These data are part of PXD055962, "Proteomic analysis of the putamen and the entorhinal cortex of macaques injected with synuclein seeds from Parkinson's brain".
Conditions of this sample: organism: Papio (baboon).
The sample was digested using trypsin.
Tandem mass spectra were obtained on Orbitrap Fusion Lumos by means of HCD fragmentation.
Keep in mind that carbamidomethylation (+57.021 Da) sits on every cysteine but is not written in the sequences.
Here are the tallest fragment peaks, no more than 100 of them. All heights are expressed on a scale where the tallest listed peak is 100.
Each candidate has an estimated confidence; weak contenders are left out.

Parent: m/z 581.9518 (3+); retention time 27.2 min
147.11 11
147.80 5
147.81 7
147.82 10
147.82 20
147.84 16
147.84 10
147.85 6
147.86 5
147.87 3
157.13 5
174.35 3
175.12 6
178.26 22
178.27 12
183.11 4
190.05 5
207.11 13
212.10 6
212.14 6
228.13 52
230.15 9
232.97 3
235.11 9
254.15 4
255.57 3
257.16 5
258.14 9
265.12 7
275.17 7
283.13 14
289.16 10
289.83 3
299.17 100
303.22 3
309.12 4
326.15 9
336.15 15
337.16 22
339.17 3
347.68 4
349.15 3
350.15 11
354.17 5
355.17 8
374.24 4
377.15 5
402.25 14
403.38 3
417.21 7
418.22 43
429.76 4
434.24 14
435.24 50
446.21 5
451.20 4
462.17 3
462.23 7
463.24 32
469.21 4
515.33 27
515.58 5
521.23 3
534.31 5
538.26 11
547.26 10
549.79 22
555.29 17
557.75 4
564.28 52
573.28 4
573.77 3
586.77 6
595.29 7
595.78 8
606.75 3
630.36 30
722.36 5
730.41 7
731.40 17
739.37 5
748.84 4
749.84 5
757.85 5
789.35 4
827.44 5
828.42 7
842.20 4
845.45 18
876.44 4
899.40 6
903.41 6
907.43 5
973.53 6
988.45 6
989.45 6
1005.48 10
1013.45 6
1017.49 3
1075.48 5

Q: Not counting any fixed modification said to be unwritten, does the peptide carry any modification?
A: Modifications to report: none.

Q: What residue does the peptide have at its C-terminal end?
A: That is arginine (R).

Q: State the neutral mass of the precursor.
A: 1742.834 Da, from (m/z − 1.00728) × 3.

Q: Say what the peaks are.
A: 175.12 (y1), 289.16 (y2), 402.25 (y3), 515.33 (y4), 630.36 (y5), 731.40 (y6), 845.45 (y7), 1005.48 (y8), 595.29 (y10²⁺), 757.85 (y13²⁺), 230.15 (b2), 555.29 (b5), 739.37 (b7), 899.40 (b8), 1013.45 (b9), 557.75 (b10²⁺), 827.44 (y7-H2O), 828.42 (y7-NH3), 988.45 (y8-NH3), 1075.48 (y9-NH3), 586.77 (y10-NH3²⁺), 748.84 (y13-H2O²⁺), 212.14 (b2-H2O), 538.26 (b5-NH3), 606.75 (b11-NH3²⁺), 326.15 (int(PNN)), 595.78 (y10²⁺ M+1), 989.45 (y8-NH3 M+1)

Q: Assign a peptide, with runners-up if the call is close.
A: KTPNNPSCNTDLINR - very strong, 99%